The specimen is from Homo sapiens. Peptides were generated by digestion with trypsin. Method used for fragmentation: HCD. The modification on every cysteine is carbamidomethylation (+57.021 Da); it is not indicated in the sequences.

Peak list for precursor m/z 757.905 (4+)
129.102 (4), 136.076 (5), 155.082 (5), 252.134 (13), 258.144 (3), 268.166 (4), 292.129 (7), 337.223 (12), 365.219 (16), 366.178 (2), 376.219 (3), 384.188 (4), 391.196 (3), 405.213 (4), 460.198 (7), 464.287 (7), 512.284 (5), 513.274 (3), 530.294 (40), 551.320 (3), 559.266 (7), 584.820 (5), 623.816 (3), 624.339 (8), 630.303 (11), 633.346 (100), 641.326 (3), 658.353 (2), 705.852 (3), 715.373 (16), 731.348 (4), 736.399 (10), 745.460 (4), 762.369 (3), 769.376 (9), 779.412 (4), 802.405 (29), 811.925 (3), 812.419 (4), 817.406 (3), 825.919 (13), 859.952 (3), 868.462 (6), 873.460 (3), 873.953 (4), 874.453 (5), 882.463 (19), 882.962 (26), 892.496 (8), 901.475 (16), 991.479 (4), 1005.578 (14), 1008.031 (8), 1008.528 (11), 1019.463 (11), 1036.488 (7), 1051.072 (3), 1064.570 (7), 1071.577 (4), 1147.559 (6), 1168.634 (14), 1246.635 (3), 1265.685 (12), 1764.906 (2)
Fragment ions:
- y3, 376.219
- y5, 530.294
- y6, 658.353
- y7, 715.373
- y8, 802.405
- y9, 901.475
- y11, 1071.577
- y12, 1168.634
- y12 2+, 584.820
- y13, 1265.685
- y13 2+, 633.346
- y19 2+, 1005.578
- b4, 460.198
- b5, 559.266
- b6, 630.303
- b9, 1019.463
- b10, 1147.559
- b11, 1246.635
- b11 2+, 623.816
- b13 2+, 769.376
- b14 2+, 825.919
- b15 2+, 882.463
- b18 2+, 1008.031
- b19 2+, 1064.570
- y1-H2O, 129.102
- y2-NH3, 258.144
- y5-H2O, 512.284
- y6-NH3, 641.326
- y13-H2O 2+, 624.339
- b14-NH3 2+, 817.406
- b15-H2O 2+, 873.460
- b15-NH3 2+, 873.953
- internal PG, 155.082
- internal PPG, 252.134
- internal PGI, 268.166
- internal YQ, 292.129
- internal LPPG, 365.219
- internal QPGT, 384.188
- internal VYQ, 391.196
- internal YQL, 405.213
- internal PPGIV, 464.287
- internal PPGIVS, 551.320
- internal PYKVYQ, 779.412
- imm Y, 136.076
- b15-NH3 2+ isotope, 874.453
- b15 2+ isotope, 882.962
- b18 2+ isotope, 1008.528
ID: GRMDVAEPYKVYQLLPPGIVSGQPGTQK (very strong, 99%)
PTMs: none
Formula: C136H218N36O40S
Theoretical neutral mass: 3027.5852 Da
Bond coverage: 18 of 27
Precursor neutral mass: 3027.591 Da